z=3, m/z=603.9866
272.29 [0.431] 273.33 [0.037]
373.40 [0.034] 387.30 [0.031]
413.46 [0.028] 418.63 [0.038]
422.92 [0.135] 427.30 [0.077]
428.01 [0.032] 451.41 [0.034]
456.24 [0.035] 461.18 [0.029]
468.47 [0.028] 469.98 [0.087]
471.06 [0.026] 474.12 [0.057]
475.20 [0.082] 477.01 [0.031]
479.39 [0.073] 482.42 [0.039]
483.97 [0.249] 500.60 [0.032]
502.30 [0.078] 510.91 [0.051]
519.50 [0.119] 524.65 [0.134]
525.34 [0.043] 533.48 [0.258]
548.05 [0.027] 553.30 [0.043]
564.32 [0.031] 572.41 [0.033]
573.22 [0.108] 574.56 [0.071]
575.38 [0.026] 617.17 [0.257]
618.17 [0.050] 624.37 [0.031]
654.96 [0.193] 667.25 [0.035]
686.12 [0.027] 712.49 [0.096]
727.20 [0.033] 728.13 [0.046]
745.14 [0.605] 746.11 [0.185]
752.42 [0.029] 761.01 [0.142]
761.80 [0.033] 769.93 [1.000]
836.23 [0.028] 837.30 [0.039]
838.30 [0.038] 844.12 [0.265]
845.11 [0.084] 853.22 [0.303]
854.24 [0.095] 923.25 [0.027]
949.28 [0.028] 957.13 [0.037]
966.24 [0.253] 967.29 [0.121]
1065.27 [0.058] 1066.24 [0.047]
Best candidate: VRILANGEIVQDDDPR
Estimated probability: 0.99
Matched intensity: 74%
Backbone bonds with an ion: 8 of 15
Residues the ladder does not order: V1-A5, G7-E8, P15-R16
Fragment matches:
- b14^2, 769.93
- y6, 745.14
- y2, 272.29
- b8, 853.22
- y7, 844.12
- b10^2, 533.48
- y5, 617.17
- b9, 966.24
- b9^2 or y4-H2O, 483.97
- b12^2, 654.96
- y6 iso1, 746.11
- b14-H2O^2, 761.01
- y7^2, 422.92
- b10-NH3^2 or b10-H2O^2, 524.65
- b9 iso1, 967.29
- b13^2 or y13-H2O^2, 712.49
- b8 iso1, 854.24
- y7 iso1, 845.11
- b8^2, 427.30
- y5 iso1, 618.17
- y6-NH3, 728.13
- b5, 553.30
- b6, 667.25
- y6-H2O, 727.20

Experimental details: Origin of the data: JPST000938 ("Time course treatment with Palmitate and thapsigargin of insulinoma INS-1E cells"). Sample from Rattus rattus. Conditions of this sample: material: INS-1E insulinoma cells; strain: INS-1E. Enzyme: trypsin. The instrument in this experiment was LTQ Orbitrap Velos; ions were fragmented by CID. Expect fragment mass errors of up to 0.5 m/z.